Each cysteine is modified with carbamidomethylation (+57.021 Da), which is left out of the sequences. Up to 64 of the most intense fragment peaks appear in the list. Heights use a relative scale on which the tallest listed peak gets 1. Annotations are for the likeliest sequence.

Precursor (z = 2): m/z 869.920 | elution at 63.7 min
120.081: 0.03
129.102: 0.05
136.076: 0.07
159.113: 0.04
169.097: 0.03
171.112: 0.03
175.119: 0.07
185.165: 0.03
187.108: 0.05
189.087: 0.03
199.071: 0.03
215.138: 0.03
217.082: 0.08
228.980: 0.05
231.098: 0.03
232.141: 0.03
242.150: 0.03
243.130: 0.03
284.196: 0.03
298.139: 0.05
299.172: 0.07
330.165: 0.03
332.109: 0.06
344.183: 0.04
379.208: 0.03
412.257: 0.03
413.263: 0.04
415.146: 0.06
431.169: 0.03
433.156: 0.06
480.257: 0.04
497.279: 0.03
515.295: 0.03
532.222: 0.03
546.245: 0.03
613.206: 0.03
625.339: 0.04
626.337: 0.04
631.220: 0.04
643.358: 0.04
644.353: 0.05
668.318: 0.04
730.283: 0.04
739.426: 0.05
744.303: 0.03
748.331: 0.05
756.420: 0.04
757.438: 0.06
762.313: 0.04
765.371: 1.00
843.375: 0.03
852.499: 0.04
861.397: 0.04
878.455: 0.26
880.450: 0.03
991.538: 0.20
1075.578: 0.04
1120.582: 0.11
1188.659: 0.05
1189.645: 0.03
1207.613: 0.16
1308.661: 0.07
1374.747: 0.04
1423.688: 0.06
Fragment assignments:
- 175.119: y(1) +R
- 232.141: y(2) +G
- 379.208: y(3) +F
- 480.257: y(4) +T
- 668.318: y(6) +GM
- 765.371: y(7) +P
- 878.455: y(8) +L
- 991.538: y(9) +L
- 1120.582: y(10) +E
- 1207.613: y(11) +S
- 1308.661: y(12) +T
- 1423.688: y(13) +D
- 187.108: b(2) +VS
- 532.222: b(5) +EDT
- 169.097: b(2)-H2O
- 298.139: b(3)-H2O
- 730.283: b(7)-H2O
- 843.375: b(8)-H2O
- 159.113: a(2)
- 189.087: int(TS)
- 199.071: int(SE-H2O)
- 217.082: int(SE)
- 330.165: int(SEL)
- 332.109: int(SED)
- 433.156: int(SEDT)
- 120.081: Imm-F
Proposed sequence: VSEDTSELLPGMTFGR (high)
Molecular formula: C74H119N19O27S | Backbone bonds with an ion: 13 of 15 | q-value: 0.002 | Observed mass: 1737.825 Da

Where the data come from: The sample: organism: Metallosphaera javensis and Candidatus Micrarchaeota ARM-1; material: whole cells; treatment: co-culture with symbiont ARM-1. The protease here was trypsin. Mass spectrometer: Orbitrap Exploris 480. Fragmentation method: HCD.